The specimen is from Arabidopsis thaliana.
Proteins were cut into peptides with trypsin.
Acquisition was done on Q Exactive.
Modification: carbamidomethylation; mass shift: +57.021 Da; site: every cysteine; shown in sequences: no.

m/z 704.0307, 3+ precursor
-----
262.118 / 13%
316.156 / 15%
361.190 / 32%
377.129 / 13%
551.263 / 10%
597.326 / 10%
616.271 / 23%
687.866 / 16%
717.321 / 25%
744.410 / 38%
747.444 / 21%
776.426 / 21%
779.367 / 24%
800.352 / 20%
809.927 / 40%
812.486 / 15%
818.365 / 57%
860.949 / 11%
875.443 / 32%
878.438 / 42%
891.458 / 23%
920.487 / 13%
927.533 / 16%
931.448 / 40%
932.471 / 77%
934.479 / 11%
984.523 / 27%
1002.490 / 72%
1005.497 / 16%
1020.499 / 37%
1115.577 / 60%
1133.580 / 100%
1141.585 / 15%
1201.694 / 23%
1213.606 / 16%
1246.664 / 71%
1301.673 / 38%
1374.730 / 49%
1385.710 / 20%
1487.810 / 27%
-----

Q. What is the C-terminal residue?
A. K, that is, lysine.

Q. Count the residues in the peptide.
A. It contains 18 residues.

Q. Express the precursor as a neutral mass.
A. Evaluating 3 × (m/z − 1.00728) gives 2109.070 Da.

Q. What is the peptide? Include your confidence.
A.
1. VFNMMLQILEDGRLTDSK, confident

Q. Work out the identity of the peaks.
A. y7 at 776.426, y8 +D at 891.458, y9 +E at 1020.499, y10 +L at 1133.580, y11 +I at 1246.664, y12 +Q at 1374.730, y12++ at 687.866, y13 +L at 1487.810, y13++ at 744.410, y14++ +M at 809.927, y15++ +M at 875.443, y16++ +N at 932.471, b3 +VFN at 361.190, y9-H2O at 1002.490, y10-H2O at 1115.577, FN internal at 262.118, NMM internal at 377.129

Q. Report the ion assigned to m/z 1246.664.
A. The ion observed at m/z 1246.664 is y11. It represents the last 11 residues (ILEDGRLTDSK), charge 1+.